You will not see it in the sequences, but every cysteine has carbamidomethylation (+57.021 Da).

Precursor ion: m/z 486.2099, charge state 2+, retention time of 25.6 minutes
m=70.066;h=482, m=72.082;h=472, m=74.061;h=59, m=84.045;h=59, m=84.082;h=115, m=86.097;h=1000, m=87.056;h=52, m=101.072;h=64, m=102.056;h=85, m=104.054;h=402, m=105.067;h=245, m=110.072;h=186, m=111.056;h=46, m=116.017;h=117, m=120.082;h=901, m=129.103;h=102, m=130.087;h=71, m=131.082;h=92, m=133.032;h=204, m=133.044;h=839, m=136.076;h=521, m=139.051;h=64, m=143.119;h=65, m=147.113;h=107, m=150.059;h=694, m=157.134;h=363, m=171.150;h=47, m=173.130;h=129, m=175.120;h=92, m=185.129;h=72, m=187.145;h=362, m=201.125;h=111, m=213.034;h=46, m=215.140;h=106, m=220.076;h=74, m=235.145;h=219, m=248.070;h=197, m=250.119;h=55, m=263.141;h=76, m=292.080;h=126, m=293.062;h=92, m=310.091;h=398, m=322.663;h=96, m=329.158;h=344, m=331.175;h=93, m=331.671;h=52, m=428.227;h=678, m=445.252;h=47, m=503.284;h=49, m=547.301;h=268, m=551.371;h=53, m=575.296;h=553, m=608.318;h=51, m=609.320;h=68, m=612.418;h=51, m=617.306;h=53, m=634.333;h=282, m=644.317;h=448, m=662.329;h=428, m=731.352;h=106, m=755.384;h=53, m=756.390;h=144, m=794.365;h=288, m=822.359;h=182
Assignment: RGDVFSCM (98%)
Formula: C39H62N12O13S2; Theoretical neutral mass: 970.4001 Da; Error: +5.3 ppm; Intensity explained: 55%; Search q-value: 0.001; Cleavage: one end was not made by the enzyme
Marked peaks:
mz,ion
150.06,y(1)
310.09,y(2)
329.16,b(3)
428.23,b(4)
575.30,b(5)
662.33,b(6)
331.67,b(6)++
822.36,b(7)
292.08,y(2)-H2O
644.32,b(6)-H2O
322.66,b(6)-H2O++
547.30,a(5)
634.33,a(6)
794.37,a(7)
220.08,int(SC-CO)
248.07,int(SC)
72.08,Imm-V
104.05,Imm-M
120.08,Imm-F
133.04,Imm-C(cam)

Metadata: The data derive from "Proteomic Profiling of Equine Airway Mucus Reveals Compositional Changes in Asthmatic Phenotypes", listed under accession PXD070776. Source species: Equus caballus. Recorded for this sample: material: airway mucus from bronchoalveolar lavage fluid; extract: Alcian Blue precipitated mucus pellet, FASP tryptic digest. Proteolytic enzyme: trypsin. Fragment spectra were generated by HCD and measured on Q Exactive HF.